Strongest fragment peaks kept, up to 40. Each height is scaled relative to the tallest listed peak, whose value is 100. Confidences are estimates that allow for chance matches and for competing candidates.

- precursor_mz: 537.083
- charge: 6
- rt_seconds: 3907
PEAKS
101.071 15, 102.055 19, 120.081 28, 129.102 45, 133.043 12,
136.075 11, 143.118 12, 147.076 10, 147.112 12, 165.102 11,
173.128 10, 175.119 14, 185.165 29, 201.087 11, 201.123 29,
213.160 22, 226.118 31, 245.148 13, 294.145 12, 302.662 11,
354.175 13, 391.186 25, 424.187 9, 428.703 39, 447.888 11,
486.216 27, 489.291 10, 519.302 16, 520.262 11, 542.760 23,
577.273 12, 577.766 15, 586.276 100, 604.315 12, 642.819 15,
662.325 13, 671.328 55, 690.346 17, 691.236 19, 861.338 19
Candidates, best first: {"LVFC[+57.0215]PQQAEDDKC[+57.0215]GDIGISIDHDDGTRR": "very likely"}
Mods: carbamidomethylation on C4 and carbamidomethylation on C13 | Matched intensity: 78% | Cleavages seen: 11 of 27 | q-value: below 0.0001
Fragment matches:
- immonium Q, 101.071
- immonium E, 102.055
- immonium F, 120.081
- immonium C(cam), 133.043
- internal IS-28, 173.128
- y1, 175.119
- a2, 185.165
- internal AE, 201.087
- internal IS, 201.123
- b2, 213.160
- internal PQ, 226.118
- y4(2+), 245.148
- y5-17(2+), 294.145
- y5(2+), 302.662
- internal PQQ, 354.175
- y10(3+), 391.186
- y7(2+), 428.703
- y12(3+), 447.888
- y8(2+), 486.216
- y4, 489.291
- b4, 520.262
- y9(2+), 542.760
- y10-18(2+), 577.273
- y10-17(2+), 577.766
- y10(2+), 586.276
- y5, 604.315
- y11(2+), 642.819
- y12-18(2+), 662.325
- y12(2+), 671.328

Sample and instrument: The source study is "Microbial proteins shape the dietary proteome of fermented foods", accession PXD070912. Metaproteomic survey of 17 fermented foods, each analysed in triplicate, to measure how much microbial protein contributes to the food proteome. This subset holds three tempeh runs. Enzymatic digestion was performed using trypsin. The instrument in this experiment was Orbitrap Exploris 480; ions were fragmented by HCD.